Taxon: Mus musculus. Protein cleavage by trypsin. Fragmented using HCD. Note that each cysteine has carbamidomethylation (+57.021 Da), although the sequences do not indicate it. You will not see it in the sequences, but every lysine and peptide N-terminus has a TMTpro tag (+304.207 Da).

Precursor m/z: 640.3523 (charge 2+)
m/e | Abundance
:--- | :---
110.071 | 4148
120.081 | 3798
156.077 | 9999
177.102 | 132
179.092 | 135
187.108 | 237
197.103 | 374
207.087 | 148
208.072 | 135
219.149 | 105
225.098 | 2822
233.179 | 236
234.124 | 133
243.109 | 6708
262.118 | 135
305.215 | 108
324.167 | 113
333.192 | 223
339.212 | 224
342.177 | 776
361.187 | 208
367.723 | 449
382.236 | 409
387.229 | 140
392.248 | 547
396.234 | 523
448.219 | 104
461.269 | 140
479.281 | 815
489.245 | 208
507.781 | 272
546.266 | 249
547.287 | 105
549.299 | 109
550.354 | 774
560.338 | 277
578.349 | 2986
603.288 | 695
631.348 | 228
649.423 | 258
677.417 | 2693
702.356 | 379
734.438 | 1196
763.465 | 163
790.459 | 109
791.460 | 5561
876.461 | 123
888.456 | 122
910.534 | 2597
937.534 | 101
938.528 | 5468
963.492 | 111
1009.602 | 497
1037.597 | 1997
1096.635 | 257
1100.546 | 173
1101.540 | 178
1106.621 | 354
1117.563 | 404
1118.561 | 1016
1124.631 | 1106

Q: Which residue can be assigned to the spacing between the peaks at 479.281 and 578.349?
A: The spacing comes out at 99.068. That corresponds to valine (V), residue mass 99.068.

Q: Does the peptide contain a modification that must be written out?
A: None to report.

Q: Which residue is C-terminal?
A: H = histidine.

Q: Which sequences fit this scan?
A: SSVVGGFVSH [firm]

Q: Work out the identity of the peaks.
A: 110.071: imm(H) | 120.081: imm(F) | 156.077: y(1) | 187.108: SV internal | 225.098: y(2)-H2O | 243.109: y(2) | 262.118: GGF internal | 305.215: tag ion | 324.167: y(3)-H2O | 342.177: y(3) | 361.187: VGGF internal | 392.248: b(1) | 461.269: b(2)-H2O | 479.281: b(2) | 489.245: y(4) | 546.266: y(5) | 550.354: a(3) | 560.338: b(3)-H2O | 578.349: b(3) | 603.288: y(6) | 631.348: parent-H2O++ | 649.423: a(4) | 677.417: b(4) | 702.356: y(7) | 734.438: b(5) | 763.465: a(6) | 791.460: b(6) | 888.456: y(9) | 910.534: a(7) | 938.528: b(7) | 1009.602: a(8) | 1037.597: b(8) | 1096.635: a(9) | 1106.621: b(9)-H2O | 1124.631: b(9)

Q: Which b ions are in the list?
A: b1, b2, b3, b4, b5, b6, b7, b8 and b9.

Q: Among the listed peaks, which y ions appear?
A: y1, y2, y3, y4, y5, y6, y7 and y9.

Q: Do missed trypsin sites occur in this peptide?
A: The peptide contains none.